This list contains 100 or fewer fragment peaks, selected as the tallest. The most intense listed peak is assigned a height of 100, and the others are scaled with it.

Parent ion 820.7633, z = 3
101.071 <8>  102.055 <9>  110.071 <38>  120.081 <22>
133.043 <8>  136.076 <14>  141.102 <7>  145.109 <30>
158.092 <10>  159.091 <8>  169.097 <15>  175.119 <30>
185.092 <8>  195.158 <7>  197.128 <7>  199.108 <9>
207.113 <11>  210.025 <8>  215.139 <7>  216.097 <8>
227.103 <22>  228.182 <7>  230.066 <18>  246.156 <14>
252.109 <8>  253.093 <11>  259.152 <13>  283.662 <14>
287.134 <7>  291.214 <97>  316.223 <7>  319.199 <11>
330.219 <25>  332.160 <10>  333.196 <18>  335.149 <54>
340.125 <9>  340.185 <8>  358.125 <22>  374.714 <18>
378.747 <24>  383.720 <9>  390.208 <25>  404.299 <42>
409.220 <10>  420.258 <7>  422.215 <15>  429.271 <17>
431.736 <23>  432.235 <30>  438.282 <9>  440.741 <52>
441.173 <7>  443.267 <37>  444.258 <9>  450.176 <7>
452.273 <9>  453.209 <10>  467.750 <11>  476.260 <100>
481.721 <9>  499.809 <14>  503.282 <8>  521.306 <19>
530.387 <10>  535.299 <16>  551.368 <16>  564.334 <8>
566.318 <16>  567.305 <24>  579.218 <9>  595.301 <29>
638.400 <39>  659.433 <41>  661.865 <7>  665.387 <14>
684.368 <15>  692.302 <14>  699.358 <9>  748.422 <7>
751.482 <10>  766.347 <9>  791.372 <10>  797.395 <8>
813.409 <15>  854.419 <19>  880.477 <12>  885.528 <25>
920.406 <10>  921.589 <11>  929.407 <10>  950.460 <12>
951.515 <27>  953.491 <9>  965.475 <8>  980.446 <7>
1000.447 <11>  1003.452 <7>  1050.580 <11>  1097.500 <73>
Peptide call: (itraq4)-LGHNVTNAVITVPAYFNDSQR
How sure: 0.99
Elemental formula: C106[13C]3H170N31[15N]O33
Explained intensity: 37%
Backbone bonds with an ion: 13 of 20
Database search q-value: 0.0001
Neutral mass: 2459.268 Da
Stretches of unproven order: L1-H3, I10-V12, F16-D18, S19-Q20
Ion assignments:
- 101.071: imm Q
- 110.071: imm H
- 120.081: imm F
- 136.076: imm Y
- 145.109: whole tag
- 158.092: y1-NH3
- 175.119: y1
- 283.662: b4(2+)
- 287.134: internal TNA
- 332.160: internal PAY
- 333.196: b5(2+)
- 374.714: b6-H2O(2+)
- 383.720: b6(2+)
- 390.208: y3
- 431.736: b7-H2O(2+)
- 440.741: b7(2+)
- 452.273: b3
- 467.750: b8-NH3(2+)
- 476.260: b8(2+)
- 566.318: b4
- 665.387: b5
- 748.422: b6-H2O
- 766.347: y6
- 880.477: b7
- 929.407: y7
- 951.515: b8
- 1000.447: y8
- 1050.580: b9
- 1097.500: y9

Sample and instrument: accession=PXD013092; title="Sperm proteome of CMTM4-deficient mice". The material is from Mus musculus. The sample was digested using trypsin. Acquired on Q Exactive.